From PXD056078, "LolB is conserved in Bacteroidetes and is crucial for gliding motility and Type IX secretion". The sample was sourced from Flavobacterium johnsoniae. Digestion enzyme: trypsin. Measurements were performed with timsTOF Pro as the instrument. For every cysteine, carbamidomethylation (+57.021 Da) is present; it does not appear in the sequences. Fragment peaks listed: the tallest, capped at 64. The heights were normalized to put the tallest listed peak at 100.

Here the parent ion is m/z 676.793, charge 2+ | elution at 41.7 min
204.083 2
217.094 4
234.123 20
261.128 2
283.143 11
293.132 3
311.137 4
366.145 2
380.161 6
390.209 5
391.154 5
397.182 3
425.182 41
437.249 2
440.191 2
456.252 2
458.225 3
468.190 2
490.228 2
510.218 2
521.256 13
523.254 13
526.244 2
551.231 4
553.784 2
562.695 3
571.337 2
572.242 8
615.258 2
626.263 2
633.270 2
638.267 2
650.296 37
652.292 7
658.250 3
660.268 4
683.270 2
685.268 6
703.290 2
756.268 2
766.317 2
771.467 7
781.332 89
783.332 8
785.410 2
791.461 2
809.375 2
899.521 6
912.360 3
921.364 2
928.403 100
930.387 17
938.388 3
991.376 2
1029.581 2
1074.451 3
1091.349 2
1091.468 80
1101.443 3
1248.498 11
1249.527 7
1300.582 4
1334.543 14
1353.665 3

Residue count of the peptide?
10 residues.

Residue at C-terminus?
R = arginine.

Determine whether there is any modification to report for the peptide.
None.

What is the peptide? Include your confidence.
NFYFMEMNTR (0.99)

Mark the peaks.
y7 928.403
y6 781.332
y8 1091.468
b3 425.182
y5 650.296
a2 234.123
y4 521.256
internal-FY-CO 283.143
y3 390.209
internal-FY 311.137
a3 397.182
b5 703.290
y5-NH3 633.270

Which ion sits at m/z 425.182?
m/z 425.182 is labelled b3, which refers to the first 3 residues (NFY), charge 1+.

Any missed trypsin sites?
No, none.

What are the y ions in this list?
y3, y4, y5, y6, y7 and y8.

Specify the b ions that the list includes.
b3 and b5.